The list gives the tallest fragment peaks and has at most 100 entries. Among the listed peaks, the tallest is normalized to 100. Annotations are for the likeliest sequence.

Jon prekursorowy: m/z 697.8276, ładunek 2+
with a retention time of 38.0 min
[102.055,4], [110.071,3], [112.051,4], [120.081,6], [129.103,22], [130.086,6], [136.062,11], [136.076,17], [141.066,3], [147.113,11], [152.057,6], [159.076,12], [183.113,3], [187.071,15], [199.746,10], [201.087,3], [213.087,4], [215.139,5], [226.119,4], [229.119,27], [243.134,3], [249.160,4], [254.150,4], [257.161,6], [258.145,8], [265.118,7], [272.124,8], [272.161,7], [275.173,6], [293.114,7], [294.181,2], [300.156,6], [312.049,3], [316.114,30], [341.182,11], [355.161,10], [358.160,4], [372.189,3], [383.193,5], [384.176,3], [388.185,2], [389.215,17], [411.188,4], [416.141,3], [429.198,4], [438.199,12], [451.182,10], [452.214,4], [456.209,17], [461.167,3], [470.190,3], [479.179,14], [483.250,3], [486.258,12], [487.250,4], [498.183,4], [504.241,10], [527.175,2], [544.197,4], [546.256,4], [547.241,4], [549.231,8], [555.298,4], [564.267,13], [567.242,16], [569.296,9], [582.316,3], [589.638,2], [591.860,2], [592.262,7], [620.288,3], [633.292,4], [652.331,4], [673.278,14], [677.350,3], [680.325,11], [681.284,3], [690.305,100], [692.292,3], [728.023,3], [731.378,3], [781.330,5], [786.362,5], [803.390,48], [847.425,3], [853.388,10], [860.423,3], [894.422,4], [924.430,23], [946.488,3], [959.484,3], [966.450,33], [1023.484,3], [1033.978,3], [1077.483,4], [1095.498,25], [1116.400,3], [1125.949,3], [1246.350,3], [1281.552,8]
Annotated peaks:
102.055 → Imm-E
129.103 → y1-18
130.086 → y1-17
136.076 → Imm-Y
147.113 → y1
159.076 → internal N[Deamidated]A-28
187.071 → internal N[Deamidated]A
201.087 → internal AE
229.119 → b2
257.161 → y2-18
258.145 → y2-17
265.118 → internal EY-28
272.161 → a3
275.173 → y2
293.114 → internal EY
300.156 → b3
316.114 → internal N[Deamidated]AE
372.189 → y3-17
389.215 → y3
411.188 → b4-18
416.141 → internal GEDN
429.198 → b4
479.179 → internal N[Deamidated]AEY
504.241 → y4
564.267 → a5
592.262 → b5
673.278 → y6-17
690.305 → y6
786.362 → y7-17
803.390 → y7
966.450 → y8
1077.483 → y9-18
1095.498 → y9
1281.552 → y11
Candidate: LN[Deamidated]AEYIGEDNQK (99%)
Modified residues: deamidation on N2 | Molecular formula: C59H91N15O24 | Precursor mass error: +3.2 ppm | Share of listed intensity explained: 59% | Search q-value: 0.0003 | Neutral mass: 1393.641 Da | Stretches of unproven order: G7-E8

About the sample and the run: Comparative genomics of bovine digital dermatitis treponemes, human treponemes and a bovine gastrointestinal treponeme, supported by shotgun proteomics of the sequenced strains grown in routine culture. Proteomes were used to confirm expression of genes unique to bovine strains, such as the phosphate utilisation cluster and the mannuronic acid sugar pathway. Sample details: organism: Treponema phagedenis; material: cell pellet. Proteins were subjected to digestion with trypsin. Acquired on Q Exactive.